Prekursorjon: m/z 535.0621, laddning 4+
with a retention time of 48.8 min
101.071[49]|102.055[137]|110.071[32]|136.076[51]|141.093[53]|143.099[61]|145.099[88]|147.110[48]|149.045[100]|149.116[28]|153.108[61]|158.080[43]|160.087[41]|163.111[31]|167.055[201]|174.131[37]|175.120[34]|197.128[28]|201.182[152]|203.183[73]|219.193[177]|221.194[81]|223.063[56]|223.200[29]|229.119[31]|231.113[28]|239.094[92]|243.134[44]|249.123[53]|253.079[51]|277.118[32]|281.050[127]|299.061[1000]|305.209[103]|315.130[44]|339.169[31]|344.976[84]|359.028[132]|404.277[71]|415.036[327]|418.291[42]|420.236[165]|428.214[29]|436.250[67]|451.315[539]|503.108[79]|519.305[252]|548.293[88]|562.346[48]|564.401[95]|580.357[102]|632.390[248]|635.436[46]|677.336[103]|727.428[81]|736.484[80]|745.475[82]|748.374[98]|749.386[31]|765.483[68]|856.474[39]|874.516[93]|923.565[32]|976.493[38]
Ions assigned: 451.315 (y1), 564.401 (y2), 635.436 (y3), 736.484 (y4), 420.236 (b1), 548.293 (b2), 677.336 (b3), 748.374 (b4), 976.493 (b6), 101.071 (immonium Q), 102.055 (immonium E), 305.209 (tag ion)
Matches:
* [+304.2054]-DQEALDAQLITAIK[+304.2054] [99%]
Modifications: an iTRAQ 8-plex tag on the N-terminus and an iTRAQ 8-plex tag on K14
Monoisotopic mass: 2136.2252 Da
Backbone bonds with an ion: 9 of 13
Residues whose order the peaks leave open: L5-D6, A7-I10

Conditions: The specimen is from Penaeus vannamei. Conditions of this sample: material: hepatopancreas; treatment: white spot syndrome virus infection; time: 12 h post infection. Digestion enzyme: trypsin. Measurements were performed with Q Exactive HF as the instrument.